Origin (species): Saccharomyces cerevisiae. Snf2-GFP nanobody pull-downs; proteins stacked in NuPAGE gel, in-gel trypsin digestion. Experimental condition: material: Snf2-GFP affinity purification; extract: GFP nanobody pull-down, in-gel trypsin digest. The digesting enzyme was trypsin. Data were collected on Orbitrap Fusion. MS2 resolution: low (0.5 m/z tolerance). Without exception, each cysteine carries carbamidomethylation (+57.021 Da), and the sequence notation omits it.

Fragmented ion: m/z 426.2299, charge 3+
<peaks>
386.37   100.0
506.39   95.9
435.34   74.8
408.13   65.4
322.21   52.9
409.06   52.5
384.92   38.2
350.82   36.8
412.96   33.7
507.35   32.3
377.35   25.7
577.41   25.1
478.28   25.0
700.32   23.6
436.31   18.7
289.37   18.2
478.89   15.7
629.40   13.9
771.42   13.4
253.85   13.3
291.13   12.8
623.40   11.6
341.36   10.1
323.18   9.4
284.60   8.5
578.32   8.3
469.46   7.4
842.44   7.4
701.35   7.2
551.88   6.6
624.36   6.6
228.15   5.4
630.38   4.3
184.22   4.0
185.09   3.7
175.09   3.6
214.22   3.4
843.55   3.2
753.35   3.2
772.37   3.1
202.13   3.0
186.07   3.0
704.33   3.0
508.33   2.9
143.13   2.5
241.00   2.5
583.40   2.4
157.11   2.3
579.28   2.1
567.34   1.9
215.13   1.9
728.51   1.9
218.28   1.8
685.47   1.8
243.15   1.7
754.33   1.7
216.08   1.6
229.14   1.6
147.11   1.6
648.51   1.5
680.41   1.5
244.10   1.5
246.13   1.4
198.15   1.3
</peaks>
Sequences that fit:
1) RNVSGDAAALFR, confident, 99%
Elemental formula: C54H89N19O17
Monoisotopic mass: 1275.6684 Da
Matched intensity: 67%
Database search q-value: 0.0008
Organism: Saccharomyces cerevisiae
Order taken from the database: R1-D6
Fragment assignments:
- 175.09: y1
- 322.21: y2
- 435.34: y3
- 506.39: y4
- 253.85: y4^2
- 577.41: y5
- 289.37: y5^2
- 629.40: b6
- 700.32: b7
- 350.82: b7^2
- 771.42: b8
- 386.37: b8^2
- 842.44: b9
- 478.28: b10^2
- 157.11: y1-H2O
- 377.35: b8-H2O^2
- 412.96: b9-H2O^2
- 436.31: y3 13C
- 507.35: y4 13C
- 578.32: y5 13C
- 630.38: b6 13C
- 701.35: b7 13C
- 772.37: b8 13C
- 843.55: b9 13C